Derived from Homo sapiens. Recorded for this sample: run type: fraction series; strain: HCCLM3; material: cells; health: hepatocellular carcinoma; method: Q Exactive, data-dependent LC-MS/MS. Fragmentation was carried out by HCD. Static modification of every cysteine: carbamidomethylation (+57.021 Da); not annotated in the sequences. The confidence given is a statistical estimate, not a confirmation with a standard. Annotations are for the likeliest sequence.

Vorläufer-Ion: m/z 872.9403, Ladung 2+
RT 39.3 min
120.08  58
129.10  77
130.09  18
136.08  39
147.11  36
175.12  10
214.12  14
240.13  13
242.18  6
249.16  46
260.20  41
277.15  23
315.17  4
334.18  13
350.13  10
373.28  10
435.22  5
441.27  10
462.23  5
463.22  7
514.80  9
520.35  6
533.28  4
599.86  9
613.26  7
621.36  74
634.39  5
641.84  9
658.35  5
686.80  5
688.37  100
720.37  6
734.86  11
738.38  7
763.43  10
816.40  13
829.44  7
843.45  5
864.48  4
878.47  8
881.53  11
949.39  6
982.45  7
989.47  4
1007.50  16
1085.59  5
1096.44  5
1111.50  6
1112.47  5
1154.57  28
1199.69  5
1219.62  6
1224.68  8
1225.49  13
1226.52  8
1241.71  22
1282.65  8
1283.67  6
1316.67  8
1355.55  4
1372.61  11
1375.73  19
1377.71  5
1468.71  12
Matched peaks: 120.08 -> Imm-F; 129.10 -> y1-H2O; 130.09 -> y1-NH3; 136.08 -> Imm-Y; 147.11 -> y1; 242.18 -> y2-H2O; 249.16 -> a2; 260.20 -> y2; 277.15 -> b2; 315.17 -> int(GEK); 334.18 -> b3; 350.13 -> int(YGE); 373.28 -> y3; 435.22 -> a4; 462.23 -> int(GEKF); 463.22 -> b4; 520.35 -> y4; 613.26 -> b10++; 634.39 -> y5; 641.84 -> y10++; 686.80 -> b11++; 720.37 -> b6-H2O; 734.86 -> y12++; 738.38 -> b6; 763.43 -> y6; 816.40 -> y13++; 982.45 -> b8; 1007.50 -> y8; 1111.50 -> b9; 1154.57 -> y9; 1282.65 -> y10; 1372.61 -> b11; 1468.71 -> y12
Match: IYGEKFEDENFILK (0.99)
Modified residues: none
Theoretical neutral mass: 1743.8720 Da
Bond coverage: 12 of 13
Source protein: Peptidyl-prolyl cis-trans isomerase A (PPIA, P62937)
Position in protein: 78-91
Order taken from the database: E7-D8